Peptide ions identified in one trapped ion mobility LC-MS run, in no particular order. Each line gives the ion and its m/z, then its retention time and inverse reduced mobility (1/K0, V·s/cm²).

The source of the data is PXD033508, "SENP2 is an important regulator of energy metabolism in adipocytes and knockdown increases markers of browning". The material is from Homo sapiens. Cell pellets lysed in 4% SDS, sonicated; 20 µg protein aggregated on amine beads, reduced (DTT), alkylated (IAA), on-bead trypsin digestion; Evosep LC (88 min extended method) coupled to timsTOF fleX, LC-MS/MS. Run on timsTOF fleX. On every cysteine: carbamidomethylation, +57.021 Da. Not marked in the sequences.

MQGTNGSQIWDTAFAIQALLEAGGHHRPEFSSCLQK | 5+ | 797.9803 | 78.5 min | 0.957
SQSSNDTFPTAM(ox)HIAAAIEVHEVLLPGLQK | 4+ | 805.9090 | 65.3 min | 1.004
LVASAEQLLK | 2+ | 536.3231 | 31.0 min | 0.833
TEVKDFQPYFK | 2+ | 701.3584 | 28.8 min | 0.959
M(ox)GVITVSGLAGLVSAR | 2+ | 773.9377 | 61.6 min | 0.990
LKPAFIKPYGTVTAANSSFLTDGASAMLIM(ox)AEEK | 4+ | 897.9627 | 62.9 min | 0.976
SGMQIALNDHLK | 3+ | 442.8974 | 24.1 min | 0.733
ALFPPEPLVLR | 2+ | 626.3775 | 57.6 min | 0.912
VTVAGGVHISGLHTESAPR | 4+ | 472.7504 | 18.8 min | 0.861
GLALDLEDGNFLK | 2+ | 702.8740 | 58.8 min | 0.977
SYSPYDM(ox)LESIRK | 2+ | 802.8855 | 29.7 min | 1.013
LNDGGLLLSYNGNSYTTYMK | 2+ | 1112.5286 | 53.0 min | 1.232
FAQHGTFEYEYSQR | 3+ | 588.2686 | 19.2 min | 0.831
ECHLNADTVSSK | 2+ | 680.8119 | 5.4 min | 0.927
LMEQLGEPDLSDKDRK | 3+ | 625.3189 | 18.1 min | 0.825
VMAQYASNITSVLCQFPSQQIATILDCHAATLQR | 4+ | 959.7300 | 79.3 min | 1.108
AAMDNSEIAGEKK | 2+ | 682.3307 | 5.3 min | 0.947
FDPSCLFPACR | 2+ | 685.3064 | 50.6 min | 0.908
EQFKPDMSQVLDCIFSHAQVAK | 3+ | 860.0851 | 74.1 min | 1.042
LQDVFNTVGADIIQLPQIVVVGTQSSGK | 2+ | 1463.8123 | 79.7 min | 1.386
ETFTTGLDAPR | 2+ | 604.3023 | 22.3 min | 0.928
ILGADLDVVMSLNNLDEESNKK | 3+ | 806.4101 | 62.9 min | 1.014
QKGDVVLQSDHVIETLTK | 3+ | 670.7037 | 35.0 min | 0.889
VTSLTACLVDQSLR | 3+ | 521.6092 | 44.7 min | 0.816
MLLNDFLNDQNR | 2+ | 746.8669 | 54.9 min | 0.966
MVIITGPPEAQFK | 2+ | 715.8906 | 40.5 min | 0.970
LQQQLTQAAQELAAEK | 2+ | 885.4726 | 40.0 min | 1.127
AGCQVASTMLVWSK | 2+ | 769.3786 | 43.5 min | 1.000
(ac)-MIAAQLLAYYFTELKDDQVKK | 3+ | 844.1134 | 80.8 min | 1.025
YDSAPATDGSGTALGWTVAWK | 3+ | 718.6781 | 55.8 min | 0.950
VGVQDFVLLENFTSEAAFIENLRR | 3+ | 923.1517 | 79.9 min | 1.077
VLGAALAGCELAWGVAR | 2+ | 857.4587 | 58.0 min | 1.066
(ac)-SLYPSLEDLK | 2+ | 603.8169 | 57.9 min | 0.912
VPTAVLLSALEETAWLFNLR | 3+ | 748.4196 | 81.4 min | 0.967
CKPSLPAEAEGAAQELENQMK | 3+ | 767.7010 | 53.1 min | 0.900
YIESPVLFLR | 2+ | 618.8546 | 58.5 min | 0.890
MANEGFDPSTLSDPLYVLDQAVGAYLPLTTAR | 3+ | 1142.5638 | 80.9 min | 1.125
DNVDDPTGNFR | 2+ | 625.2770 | 13.7 min | 0.870
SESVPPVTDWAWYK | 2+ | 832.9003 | 55.0 min | 1.018
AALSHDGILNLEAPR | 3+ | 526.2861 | 32.4 min | 0.818
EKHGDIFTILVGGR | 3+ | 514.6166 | 48.2 min | 0.771
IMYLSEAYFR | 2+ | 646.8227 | 50.8 min | 0.938
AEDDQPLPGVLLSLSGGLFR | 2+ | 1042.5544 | 80.2 min | 1.189
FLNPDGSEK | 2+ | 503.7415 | 7.3 min | 0.788
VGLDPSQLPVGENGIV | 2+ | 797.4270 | 56.4 min | 1.023
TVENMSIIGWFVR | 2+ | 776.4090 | 79.2 min | 1.007
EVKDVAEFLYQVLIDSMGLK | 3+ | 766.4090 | 81.3 min | 0.926
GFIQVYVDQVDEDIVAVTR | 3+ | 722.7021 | 80.2 min | 0.929
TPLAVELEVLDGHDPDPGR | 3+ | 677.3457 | 53.2 min | 0.883
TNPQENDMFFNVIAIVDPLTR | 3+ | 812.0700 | 80.6 min | 0.985
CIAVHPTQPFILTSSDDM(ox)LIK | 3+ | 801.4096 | 48.3 min | 0.926
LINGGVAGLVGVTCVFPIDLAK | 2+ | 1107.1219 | 79.1 min | 1.264
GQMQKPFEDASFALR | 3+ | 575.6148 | 35.9 min | 0.839
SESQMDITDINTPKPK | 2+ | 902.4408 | 19.3 min | 1.111
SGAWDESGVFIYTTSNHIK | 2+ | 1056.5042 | 46.9 min | 1.294
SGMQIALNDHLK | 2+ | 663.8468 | 24.1 min | 0.962
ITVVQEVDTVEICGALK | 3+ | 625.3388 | 56.0 min | 0.842
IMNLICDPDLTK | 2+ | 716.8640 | 43.6 min | 0.961
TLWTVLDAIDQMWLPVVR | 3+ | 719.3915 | 81.5 min | 0.985
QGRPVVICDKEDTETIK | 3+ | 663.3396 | 7.9 min | 0.889
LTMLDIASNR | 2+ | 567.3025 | 37.6 min | 0.872
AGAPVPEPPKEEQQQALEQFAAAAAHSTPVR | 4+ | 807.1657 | 49.5 min | 0.962
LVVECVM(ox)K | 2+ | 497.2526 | 8.5 min | 0.797
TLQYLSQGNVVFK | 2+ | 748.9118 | 41.3 min | 1.008
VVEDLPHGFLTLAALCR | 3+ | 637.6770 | 63.0 min | 0.908
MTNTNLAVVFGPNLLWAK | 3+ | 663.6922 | 78.4 min | 0.934
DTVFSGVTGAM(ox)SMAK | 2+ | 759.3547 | 40.2 min | 0.991
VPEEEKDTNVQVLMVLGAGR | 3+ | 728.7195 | 48.6 min | 0.888
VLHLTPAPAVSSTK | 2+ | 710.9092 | 15.7 min | 0.976